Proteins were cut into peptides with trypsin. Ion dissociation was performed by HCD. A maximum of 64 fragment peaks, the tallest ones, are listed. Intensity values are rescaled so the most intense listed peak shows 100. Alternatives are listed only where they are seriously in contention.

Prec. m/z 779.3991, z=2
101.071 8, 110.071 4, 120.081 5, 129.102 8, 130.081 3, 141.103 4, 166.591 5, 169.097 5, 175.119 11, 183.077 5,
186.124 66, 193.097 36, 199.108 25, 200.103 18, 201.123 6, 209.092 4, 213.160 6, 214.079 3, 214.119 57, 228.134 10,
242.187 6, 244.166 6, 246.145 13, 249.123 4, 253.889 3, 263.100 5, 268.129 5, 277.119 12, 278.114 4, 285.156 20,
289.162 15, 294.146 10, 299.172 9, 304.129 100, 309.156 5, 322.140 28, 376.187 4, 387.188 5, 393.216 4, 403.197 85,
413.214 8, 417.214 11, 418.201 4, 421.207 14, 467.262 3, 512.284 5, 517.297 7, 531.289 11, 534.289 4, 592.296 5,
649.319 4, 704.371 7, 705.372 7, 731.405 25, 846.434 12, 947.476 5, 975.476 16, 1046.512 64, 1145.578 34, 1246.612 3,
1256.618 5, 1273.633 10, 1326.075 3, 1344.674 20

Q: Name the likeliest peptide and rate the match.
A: NVAQVAEDTVLQ[+0.9840]NR
Match confidence: secure, 98%

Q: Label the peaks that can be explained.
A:
y1+ 175.119
y2+ 289.162
y3+ 418.201
y4+ 531.289
y6+ 731.405
y7+ 846.434
y8+ 975.476
y9+ 1046.512
y10+ 1145.578
y11+ 1273.633
y12+ 1344.674
b2+ 214.119
b3+ 285.156
b4+ 413.214
b5+ 512.284
y11-NH3+ 1256.618
b3-NH3+ 268.129
a2+ 186.124
AQ internal 200.103
TV internal 201.123
VL internal 213.160
QV internal 228.134
VAQ internal 299.172
Q immonium 101.071

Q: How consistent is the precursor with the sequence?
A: +2.7 ppm, based on a calculated m/z of 779.3970.

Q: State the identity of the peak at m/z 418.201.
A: What appears at m/z 418.201 is y3+, namely the last 3 residues (QNR), charge 1+.